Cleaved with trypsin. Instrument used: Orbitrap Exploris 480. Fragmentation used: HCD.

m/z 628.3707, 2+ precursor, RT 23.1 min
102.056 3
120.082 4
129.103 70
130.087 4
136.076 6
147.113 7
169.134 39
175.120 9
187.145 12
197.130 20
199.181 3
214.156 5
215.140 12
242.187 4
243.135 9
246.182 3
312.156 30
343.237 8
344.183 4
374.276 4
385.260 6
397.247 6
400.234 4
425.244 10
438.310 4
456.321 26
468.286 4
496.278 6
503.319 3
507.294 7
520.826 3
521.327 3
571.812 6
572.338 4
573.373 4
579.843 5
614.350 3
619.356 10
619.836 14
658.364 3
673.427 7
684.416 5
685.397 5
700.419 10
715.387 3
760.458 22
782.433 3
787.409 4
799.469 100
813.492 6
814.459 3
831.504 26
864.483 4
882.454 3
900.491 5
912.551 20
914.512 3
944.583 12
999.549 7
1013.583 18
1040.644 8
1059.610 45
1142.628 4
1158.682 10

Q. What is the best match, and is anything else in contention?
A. PVDLASGIEKVK (99%)

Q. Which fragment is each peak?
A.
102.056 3 Imm-E
120.082 4 unknown
129.103 70 y1-H2O
130.087 4 y1-NH3
136.076 6 unknown
147.113 7 y1
169.134 39 a2
175.120 9 unknown
187.145 12 unknown
197.130 20 b2
199.181 3 unknown
214.156 5 unknown
215.140 12 unknown
242.187 4 unknown
243.135 9 unknown
246.182 3 y2
312.156 30 b3
343.237 8 unknown
344.183 4 unknown
374.276 4 y3
385.260 6 unknown
397.247 6 a4
400.234 4 unknown
425.244 10 b4
438.310 4 unknown
456.321 26 unknown
468.286 4 a5
496.278 6 b5
503.319 3 y4
507.294 7 unknown
520.826 3 unknown
521.327 3 unknown
571.812 6 unknown
572.338 4 unknown
573.373 4 unknown
579.843 5 y11(2+)
614.350 3 unknown
619.356 10 unknown
619.836 14 unknown
658.364 3 unknown
673.427 7 y6
684.416 5 unknown
685.397 5 unknown
700.419 10 unknown
715.387 3 unknown
760.458 22 y7
782.433 3 unknown
787.409 4 unknown
799.469 100 unknown
813.492 6 y8-H2O
814.459 3 unknown
831.504 26 y8
864.483 4 unknown
882.454 3 b9
900.491 5 unknown
912.551 20 unknown
914.512 3 unknown
944.583 12 y9
999.549 7 unknown
1013.583 18 unknown
1040.644 8 unknown
1059.610 45 y10
1142.628 4 unknown
1158.682 10 y11

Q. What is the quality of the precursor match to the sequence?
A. The computed m/z is 628.3665; the error is therefore +6.8 ppm.

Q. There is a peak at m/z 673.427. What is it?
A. m/z 673.427 is labelled y6, which refers to the last 6 residues (GIEKVK), charge 1+.

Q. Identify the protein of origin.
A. 2Fe-2S ferredoxin-type iron-sulfur binding domain protein (DEACI_0771, A0A8S0XXD4), residues 109 to 120.